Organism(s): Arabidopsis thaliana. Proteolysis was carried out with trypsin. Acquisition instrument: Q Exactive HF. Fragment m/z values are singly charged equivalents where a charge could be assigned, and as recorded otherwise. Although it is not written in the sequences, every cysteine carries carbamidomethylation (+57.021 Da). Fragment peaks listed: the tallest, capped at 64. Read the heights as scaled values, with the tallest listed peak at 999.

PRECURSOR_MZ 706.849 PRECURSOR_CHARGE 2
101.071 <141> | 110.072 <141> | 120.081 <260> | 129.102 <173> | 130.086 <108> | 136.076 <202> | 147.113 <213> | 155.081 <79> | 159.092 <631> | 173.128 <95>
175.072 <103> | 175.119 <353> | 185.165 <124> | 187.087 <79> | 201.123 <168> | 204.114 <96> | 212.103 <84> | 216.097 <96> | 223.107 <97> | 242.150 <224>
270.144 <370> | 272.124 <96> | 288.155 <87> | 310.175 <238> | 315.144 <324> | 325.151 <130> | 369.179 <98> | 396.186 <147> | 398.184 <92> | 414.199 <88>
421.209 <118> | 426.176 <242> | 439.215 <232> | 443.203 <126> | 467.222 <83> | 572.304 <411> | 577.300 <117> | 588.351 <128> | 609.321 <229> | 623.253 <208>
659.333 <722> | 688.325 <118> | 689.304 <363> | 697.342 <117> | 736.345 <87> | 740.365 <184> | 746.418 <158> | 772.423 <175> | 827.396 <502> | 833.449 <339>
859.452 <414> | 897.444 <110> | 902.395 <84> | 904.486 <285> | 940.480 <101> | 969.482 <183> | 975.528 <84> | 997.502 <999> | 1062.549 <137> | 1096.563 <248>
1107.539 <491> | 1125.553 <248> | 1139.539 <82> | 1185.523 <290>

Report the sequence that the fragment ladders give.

The 2+ precursor ion, m/z 706.849, has neutral mass 1411.683 Da.

y-ion ladder, read starting at the C-terminus, from H2O plus a proton (19.018):
y1 147.113: +128.095 = K
y2 310.175: +163.062 = Y
y3 439.215: +129.040 = E
y5 609.321: +170.106 = a gap that could be A + V, or G + L/I
y6 740.365: +131.044 = M
y7 827.396: +87.031 = S
y8 940.480: +113.084 = L/I
y9 997.502: +57.022 = G
y10 1125.553: +128.051 = Q
Difference between MH+ and the last y ion: 287.14 = a gap that could be M + R, or T + W

For the b series, read from the N-terminus and start from a proton (1.007):
b2 175.072: +174.065 = a gap consistent with S + S
b3 288.155: +113.083 = L/I

These steps get as far as {174.065}LQGLSM{170.106}EYK, leaving the gaps open. Mass does not tell L from I, so L stands for either.

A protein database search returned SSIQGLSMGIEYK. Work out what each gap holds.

SS accounts for the 174.065 gap (calc. 174.064).
GI accounts for the 170.106 gap (calc. 170.106).
Total: 1411.702 Da calculated, 1411.683 Da from the precursor.

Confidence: good
Peak annotations: 101.07 [imm(Q)], 129.10 [y1-H2O], 130.09 [y1-NH3], 136.08 [imm(Y)], 147.11 [y1], 175.07 [b2], 270.14 [b3-H2O], 288.16 [b3], 310.18 [y2], 414.20 [y7++], 421.21 [y3-H2O], 439.22 [y3], 609.32 [y5], 740.37 [y6], 827.40 [y7], 940.48 [y8], 997.50 [y9], 1107.54 [y10-H2O], 1125.55 [y10]